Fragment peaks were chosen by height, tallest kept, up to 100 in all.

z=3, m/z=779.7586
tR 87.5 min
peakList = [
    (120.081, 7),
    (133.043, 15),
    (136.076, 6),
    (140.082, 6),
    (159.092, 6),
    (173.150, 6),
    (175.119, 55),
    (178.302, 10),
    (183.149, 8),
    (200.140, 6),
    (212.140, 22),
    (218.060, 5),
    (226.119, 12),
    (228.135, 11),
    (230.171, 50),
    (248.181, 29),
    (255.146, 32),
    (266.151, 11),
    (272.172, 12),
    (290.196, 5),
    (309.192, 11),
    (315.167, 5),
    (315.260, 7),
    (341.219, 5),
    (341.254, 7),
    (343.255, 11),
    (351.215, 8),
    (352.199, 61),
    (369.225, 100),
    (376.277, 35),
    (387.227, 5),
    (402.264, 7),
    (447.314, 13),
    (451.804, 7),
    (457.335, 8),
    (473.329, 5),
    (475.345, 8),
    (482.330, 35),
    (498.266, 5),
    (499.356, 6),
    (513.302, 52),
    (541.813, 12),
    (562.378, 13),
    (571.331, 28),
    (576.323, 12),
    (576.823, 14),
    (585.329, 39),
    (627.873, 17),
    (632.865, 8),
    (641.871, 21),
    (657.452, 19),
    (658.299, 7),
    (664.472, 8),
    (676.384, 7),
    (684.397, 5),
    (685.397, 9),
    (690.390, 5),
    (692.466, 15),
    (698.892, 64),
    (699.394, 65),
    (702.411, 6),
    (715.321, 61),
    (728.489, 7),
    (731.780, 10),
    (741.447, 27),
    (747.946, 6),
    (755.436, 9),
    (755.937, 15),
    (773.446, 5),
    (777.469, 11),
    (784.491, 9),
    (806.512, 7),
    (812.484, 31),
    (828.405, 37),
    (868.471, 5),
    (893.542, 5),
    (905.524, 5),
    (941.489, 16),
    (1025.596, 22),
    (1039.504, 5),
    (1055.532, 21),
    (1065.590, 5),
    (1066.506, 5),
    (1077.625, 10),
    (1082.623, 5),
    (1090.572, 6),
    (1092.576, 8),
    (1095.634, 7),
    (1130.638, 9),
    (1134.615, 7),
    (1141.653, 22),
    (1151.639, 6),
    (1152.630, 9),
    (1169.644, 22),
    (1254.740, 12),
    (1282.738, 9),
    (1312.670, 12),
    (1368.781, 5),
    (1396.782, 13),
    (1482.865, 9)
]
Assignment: [+229.1629]-IRPLNSDGSLNLLGC[+57.0215]EPPR, 0.99
Modifications: a TMT 6/10/11-plex tag on the N-terminus and carbamidomethylation on C15; Chemical formula: C97[13C]4H170N29[15N]O31S; Theoretical neutral mass: 2336.2474 Da; Precursor error: +2.8 ppm; Backbone bonds with an ion: 14 of 18; Source protein: Serine/threonine-protein kinase MRCK beta (Cdc42bpb, Q7TT50); Residues: 1505-1523; Residues the ladder does not order: P3-D7
What each peak is: 369.225 y3, 699.394 b11^2 isotope, 698.892 b11^2, 715.321 y6, 352.199 y3-17, 175.119 y1, 513.302 b7^2, 230.171 intact tag, 585.329 b9^2, 828.405 y7, 482.330 b2-17, 255.146 y2-17, 1141.653 a9, 1025.596 b7, 1169.644 b9, 1055.532 y9, 641.871 b10^2, 941.489 y8, 133.043 C(cam) immonium, 692.466 b4-17, 755.937 b12^2 isotope, 576.823 b9-18^2 isotope, 1396.782 b11, 541.813 b8^2, 1254.740 a10, 272.172 y2, 1312.670 y12, 576.323 b9-18^2, 228.135 int. LN, 343.255 b1, 1152.630 b9-17, 1282.738 b10, 755.436 b12^2, 632.865 b10-18^2, 351.215 y3-18, 806.512 b5-17, 315.260 a1, 658.299 y5, 1151.639 b9-18, 200.140 int. LN-28, 499.356 b2, 341.219 int. LNL, 893.542 b6-17, 290.196 b3-17^2, 1082.623 b8, 1368.781 a11, 218.060 int. GC[+57.0215], 498.266 y4, 315.167 int. LNS, 1065.590 b8-17

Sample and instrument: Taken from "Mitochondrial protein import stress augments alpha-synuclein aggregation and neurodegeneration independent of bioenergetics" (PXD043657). The biological material was derived from Mus musculus. Recorded for this sample: material: spinal cord, Triton X-100 insoluble fraction; extract: 0.5% Triton X-100 insoluble fraction. Proteins were cut into peptides with trypsin. The mass spectrometer used for acquisition was Orbitrap Fusion Lumos.